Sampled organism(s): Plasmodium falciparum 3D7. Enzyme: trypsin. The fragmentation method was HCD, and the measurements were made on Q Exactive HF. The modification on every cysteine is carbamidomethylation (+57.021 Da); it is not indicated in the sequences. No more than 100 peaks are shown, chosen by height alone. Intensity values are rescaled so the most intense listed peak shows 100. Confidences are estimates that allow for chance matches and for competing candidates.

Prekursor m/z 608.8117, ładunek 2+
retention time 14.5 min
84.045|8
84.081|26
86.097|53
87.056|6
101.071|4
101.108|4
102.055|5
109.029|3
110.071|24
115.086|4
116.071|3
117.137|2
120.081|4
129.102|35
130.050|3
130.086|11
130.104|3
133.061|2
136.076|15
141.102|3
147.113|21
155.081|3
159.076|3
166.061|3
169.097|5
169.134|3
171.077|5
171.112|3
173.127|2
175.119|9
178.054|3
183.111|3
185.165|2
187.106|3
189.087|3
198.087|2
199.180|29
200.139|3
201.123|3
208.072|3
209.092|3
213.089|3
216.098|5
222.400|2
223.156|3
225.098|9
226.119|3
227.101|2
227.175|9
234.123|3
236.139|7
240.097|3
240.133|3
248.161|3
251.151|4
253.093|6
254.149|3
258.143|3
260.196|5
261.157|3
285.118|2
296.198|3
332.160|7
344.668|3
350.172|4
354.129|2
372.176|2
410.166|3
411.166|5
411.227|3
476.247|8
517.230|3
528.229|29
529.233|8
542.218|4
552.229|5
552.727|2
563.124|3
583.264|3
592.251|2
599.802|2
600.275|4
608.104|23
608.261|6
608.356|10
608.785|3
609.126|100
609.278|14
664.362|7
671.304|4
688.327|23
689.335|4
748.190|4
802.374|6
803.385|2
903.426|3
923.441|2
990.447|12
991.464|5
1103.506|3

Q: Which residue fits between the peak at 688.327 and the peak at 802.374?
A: Taking the difference yields 114.047, in agreement with asparagine (N), residue mass 114.043.

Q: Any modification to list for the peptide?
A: The answer is no.

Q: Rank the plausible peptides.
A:
1) LLSTNPDSQNK (99%)

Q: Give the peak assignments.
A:
immonium L/I: 86.097
y1-H2O: 129.102
a2: 199.180
immonium K-NH3: 84.081
y6: 688.327
y1: 147.113
y9: 990.447
y1-NH3: 130.086
b2: 227.175
immonium Q-NH3: 84.045
y4: 476.247
immonium N: 87.056
y7: 802.374
immonium Q: 101.071
y6 iso1: 689.335
immonium K: 101.108
internal PDSQN: 542.218
y6-NH3: 671.304
y2: 261.157
b3-H2O: 296.198
y6^2+: 344.668
y8: 903.426
y1-H2O iso1: 130.104
precursor-H2O^2+: 599.802

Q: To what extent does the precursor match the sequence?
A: The calculated m/z comes out at 608.8120, for an error of -0.6 ppm.

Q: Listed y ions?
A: y1, y2, y4, y6, y7, y8 and y9.

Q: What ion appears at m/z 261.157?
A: That's y2 at m/z 261.157, in other words the last 2 residues (NK), charge 1+.